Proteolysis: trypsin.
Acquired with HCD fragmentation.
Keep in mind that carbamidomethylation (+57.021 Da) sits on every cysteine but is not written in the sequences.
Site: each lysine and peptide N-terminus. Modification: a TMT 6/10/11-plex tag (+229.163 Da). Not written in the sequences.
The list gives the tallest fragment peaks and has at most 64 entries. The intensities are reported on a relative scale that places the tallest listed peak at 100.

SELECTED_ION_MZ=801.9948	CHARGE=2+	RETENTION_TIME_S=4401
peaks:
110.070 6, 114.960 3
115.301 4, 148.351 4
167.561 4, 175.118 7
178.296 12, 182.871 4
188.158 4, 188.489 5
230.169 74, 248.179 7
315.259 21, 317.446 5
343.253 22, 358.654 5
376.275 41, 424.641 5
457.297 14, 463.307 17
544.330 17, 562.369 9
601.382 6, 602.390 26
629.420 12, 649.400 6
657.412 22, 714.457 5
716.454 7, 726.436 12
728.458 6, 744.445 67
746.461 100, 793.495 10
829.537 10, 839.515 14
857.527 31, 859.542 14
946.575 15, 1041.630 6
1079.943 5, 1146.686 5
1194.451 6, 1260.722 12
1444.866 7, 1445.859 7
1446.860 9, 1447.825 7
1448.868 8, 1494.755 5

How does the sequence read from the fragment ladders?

Precursor record: m/z 801.9948 | charge 2+ | neutral mass 1601.975 Da.

y ions: C-terminus first, starting mass water plus a proton (19.018):
y1 376.275: +357.257 = K(+229.16)
y2 463.307: +87.032 = S
y3 562.369: +99.062 = V
y4 649.400: +87.031 = S
y5 746.461: +97.061 = P
y6 859.542: +113.081 = L/I
y7 946.575: +87.033 = S
y9 1146.686: +200.111 = a gap that fits L/I + S, or T + V (order open)
y10 1260.722: +114.036 = N
Between the last y ion and the whole peptide (MH+): 342.26 = L/I with the terminal +229.16

b series, read from the N-terminus, starting from a proton (1.007):
b1 343.253: +342.246 = L/I with the terminal +229.16
b2 457.297: +114.044 = N
b3 544.330: +87.033 = S
b4 657.412: +113.082 = L/I
b5 744.445: +87.033 = S
b6 857.527: +113.082 = L/I

Matched to LNSLSIPSVSK, 1601.976 Da calc. The ladders do not distinguish L from I.

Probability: 99%
Fragment assignments:
mz,ion
230.169,whole tag
315.259,a1
343.253,b1
376.275,y1
457.297,b2
463.307,y2
544.330,b3
562.369,y3
629.420,a4
649.400,y4
657.412,b4
716.454,a5
726.436,b5-H2O
728.458,y5-H2O
744.445,b5
746.461,y5
829.537,a6
839.515,b6-H2O
857.527,b6
859.542,y6
946.575,y7
1146.686,y9
1260.722,y10